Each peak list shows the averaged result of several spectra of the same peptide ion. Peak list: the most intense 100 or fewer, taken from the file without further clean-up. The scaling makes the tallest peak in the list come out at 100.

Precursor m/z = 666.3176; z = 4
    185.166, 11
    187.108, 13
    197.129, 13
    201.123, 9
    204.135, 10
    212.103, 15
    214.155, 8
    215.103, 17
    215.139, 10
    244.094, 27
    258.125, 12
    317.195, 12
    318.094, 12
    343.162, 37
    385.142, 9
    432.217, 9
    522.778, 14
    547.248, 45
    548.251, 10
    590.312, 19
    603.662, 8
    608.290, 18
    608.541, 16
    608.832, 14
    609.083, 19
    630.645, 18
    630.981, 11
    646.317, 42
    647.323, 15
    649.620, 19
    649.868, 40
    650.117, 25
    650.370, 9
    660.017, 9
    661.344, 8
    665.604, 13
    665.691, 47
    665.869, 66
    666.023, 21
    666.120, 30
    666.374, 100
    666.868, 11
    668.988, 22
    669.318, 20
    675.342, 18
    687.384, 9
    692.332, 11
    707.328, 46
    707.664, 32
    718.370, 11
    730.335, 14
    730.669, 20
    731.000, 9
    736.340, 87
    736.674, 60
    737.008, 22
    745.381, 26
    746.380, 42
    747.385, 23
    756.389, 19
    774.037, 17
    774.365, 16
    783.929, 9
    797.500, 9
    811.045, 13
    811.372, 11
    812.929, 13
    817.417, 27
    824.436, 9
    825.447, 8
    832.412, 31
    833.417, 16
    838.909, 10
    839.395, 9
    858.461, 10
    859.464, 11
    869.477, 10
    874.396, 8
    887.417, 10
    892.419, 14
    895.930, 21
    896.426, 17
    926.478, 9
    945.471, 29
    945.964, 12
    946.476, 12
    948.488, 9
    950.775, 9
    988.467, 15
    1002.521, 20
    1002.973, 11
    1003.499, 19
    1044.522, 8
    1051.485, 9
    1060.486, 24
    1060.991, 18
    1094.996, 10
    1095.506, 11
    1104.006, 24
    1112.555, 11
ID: VDQLSNDVNAM[Oxidation]RSD[Carbamidomethyl]VQAAKDDAAR
Confidence: probable, 85%
Competing matches: VDQLSND[Carbamidomethyl]VNAM[Oxidation]RSDVQAAKDDAAR - unlikely, 10%
Molecular formula: C105H176N36O43S; Monoisotopic mass: 2661.2413 Da; Cleavages seen: 13 of 23; From protein: Major outer membrane lipoprotein Lpp (lpp, P69776); Species: Escherichia coli
Identified fragments under the best match:
a2: 187.108
b2: 215.103
y3: 317.195
b3: 343.162
y4: 432.217
y10^2+: 522.778
y5: 547.248
y5 isotope: 548.251
y6: 675.342
y19^3+: 707.328
y19^3+ isotope: 707.664
y20^3+: 736.340
y20^3+ isotope: 736.674
y20^3+ 2nd isotope: 737.008
y7: 746.380
y7 isotope: 747.385
y21^3+: 774.037
y21^3+ isotope: 774.365
y8: 817.417
y15^2+: 839.395
y16-H2O^2+: 887.417
y9: 945.471
y9 isotope: 946.476
y19-H2O^2+: 1051.485
y19^2+: 1060.486
y19^2+ isotope: 1060.991
y20-H2O^2+: 1094.996
y20-H2O^2+ isotope: 1095.506
y20^2+: 1104.006

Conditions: The sample was obtained from Escherichia coli. The peptide ions were fragmented by HCD.